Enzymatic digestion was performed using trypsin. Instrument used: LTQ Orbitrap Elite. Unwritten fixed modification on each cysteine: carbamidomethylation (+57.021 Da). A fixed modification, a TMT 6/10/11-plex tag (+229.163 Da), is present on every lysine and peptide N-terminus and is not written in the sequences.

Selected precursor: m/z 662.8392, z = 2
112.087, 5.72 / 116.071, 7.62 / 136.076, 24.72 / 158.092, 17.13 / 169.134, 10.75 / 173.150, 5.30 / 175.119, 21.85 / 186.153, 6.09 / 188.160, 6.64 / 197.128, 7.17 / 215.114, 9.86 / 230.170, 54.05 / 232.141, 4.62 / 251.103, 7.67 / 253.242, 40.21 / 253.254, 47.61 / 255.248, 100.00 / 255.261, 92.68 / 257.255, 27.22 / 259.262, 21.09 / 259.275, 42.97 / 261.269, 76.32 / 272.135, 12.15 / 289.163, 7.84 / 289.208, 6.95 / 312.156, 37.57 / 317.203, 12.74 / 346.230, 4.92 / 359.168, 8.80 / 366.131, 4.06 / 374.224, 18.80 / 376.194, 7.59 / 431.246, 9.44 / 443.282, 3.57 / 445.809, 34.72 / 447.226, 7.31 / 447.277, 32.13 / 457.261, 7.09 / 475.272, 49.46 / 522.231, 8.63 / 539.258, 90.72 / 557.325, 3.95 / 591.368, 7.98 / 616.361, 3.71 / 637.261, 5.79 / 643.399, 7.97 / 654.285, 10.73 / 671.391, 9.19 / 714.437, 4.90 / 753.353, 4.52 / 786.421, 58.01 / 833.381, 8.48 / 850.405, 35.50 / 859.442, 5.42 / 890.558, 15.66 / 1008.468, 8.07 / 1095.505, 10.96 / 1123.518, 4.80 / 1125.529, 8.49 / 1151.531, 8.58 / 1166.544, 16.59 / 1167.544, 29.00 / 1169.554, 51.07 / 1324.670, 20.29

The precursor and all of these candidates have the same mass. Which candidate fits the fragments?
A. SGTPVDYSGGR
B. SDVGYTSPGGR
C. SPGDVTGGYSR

Select A (SGTPVDYSGGR). Matched b and y ion counts: 14 for A, 6 for B and 5 for C.

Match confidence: confident
Assignments:
- 112.09: Imm-R-NH3
- 136.08: Imm-Y
- 158.09: y1-NH3
- 175.12: y1
- 215.11: y2-NH3
- 230.17: cleaved tag
- 232.14: y2
- 272.14: y3-NH3
- 289.16: y3
- 289.21: a1
- 312.16: internal PVD
- 317.20: b1
- 346.23: a2
- 359.17: y4-NH3
- 366.13: internal DYS
- 374.22: b2
- 376.19: y4
- 447.28: a3
- 457.26: b3-H2O
- 475.27: b3
- 522.23: y5-NH3
- 539.26: y5
- 637.26: y6-NH3
- 643.40: a5
- 654.29: y6
- 671.39: b5
- 753.35: y7
- 786.42: b6
- 833.38: y8-NH3
- 850.41: y8
- 1008.47: y10
- 1324.67: prec